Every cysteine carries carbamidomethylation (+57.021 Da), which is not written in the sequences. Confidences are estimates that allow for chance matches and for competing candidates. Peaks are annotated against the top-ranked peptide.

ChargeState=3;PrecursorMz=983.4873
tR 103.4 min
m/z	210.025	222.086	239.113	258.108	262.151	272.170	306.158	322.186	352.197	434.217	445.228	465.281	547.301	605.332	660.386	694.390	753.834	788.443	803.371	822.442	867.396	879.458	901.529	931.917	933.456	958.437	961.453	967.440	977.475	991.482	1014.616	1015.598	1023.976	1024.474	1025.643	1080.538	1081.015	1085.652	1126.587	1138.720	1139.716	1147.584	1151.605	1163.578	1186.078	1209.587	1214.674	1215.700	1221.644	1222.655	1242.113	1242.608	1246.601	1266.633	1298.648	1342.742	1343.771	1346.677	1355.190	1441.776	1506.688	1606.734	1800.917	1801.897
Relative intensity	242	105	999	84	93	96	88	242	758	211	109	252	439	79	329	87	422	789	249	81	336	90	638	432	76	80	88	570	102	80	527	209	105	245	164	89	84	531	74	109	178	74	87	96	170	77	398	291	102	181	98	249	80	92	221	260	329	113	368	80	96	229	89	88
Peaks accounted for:
* 239.113 = b2
* 258.108 = int(QE)
* 306.158 = y2
* 322.186 = y5-NH3(2+)
* 352.197 = b3
* 434.217 = y3
* 465.281 = b4
* 547.301 = y4
* 605.332 = b6-H2O
* 660.386 = y5
* 694.390 = b7
* 753.834 = b14(2+)
* 788.443 = y6
* 803.371 = b15(2+)
* 822.442 = b8
* 867.396 = b16(2+)
* 879.458 = b9
* 901.529 = y7
* 931.917 = b17(2+)
* 958.437 = b18-H2O(2+)
* 967.440 = b18(2+)
* 977.475 = prec-NH3(3+)
* 1014.616 = y8
* 1023.976 = b19(2+)
* 1024.474 = b19(2+) 13C
* 1080.538 = b20(2+)
* 1085.652 = y9
* 1147.584 = b11
* 1214.674 = y10
* 1242.113 = y22(2+)
* 1242.608 = y22(2+) 13C
* 1298.648 = y23(2+)
* 1342.742 = y11
* 1346.677 = y24-NH3(2+)
* 1355.190 = y24(2+)
* 1800.917 = y15
Best match: THLLSAAQGHMDEDVQEALLQIIQMR selected as M+1
Probability: 0.90
Lower-ranked matches: nothing close
Calculated monoisotopic mass: 2946.4692 Da
Intensity explained: 74%
Bond coverage: 18 of 25
Organism: Homo sapiens
Measured neutral mass: 2947.440 Da (M+1 peak)
Order taken from the database: T1-H2, S5-A7, H10-M11, D12-D14, M25-R26

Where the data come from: The sample derives from Homo sapiens. The proteins were cleaved with trypsin. For these spectra the fragmentation method was HCD.